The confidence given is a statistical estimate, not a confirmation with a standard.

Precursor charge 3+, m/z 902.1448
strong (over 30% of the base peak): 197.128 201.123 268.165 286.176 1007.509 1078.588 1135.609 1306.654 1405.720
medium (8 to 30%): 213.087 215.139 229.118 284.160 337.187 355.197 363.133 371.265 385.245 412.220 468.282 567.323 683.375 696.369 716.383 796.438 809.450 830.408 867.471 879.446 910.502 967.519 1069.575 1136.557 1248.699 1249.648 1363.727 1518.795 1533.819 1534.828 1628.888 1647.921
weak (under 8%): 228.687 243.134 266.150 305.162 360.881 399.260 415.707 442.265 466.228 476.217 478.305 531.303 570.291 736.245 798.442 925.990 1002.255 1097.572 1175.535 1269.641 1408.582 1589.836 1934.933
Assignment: VEPVSAISAGM(+15.99)IGLDIGPATIETYRK (confidence 90%)
Molecular formula: C119H198N30O39S | Monoisotopic mass: 2703.4153 Da | Error: -1.0 ppm | Source protein: Phosphoglycerate kinase (pgk, Q8KAE1) | Protein positions: 282-307 | Protein's organism: Chlorobaculum tepidum | Measured neutral mass: 2703.413 Da | Residues the ladder does not order: V1-E2, P3-A9, G10-I12, G13-L14, P18-A19, T23-K26
Matched peaks: y4 at 567.323, y5 at 696.369, y6 at 809.450, y7 at 910.502, y9 at 1078.588, y10 at 1135.609, y11 at 1248.699, y12 at 1363.727, y14 at 1533.819, y17^2 at 925.990, b2 at 229.118, y15-H2O at 1628.888, a2 at 201.123, int(PVS-H2O) at 266.150, int(IGP) at 268.165, int(PVS) at 284.160, int(ATI) at 286.176, int(PVSA) at 355.197, int(SAGM(+15.99)) at 363.133, int(PVSAI) at 468.282, y14+i at 1534.828

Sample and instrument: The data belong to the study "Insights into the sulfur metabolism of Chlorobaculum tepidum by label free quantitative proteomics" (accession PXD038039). This sample is of Chlorobaculum tepidum TLS origin. Recorded for this sample: material: whole cell lysate; time: 40 hours post incubation. The proteins had been digested by trypsin. The technique used to fragment the peptides was HCD.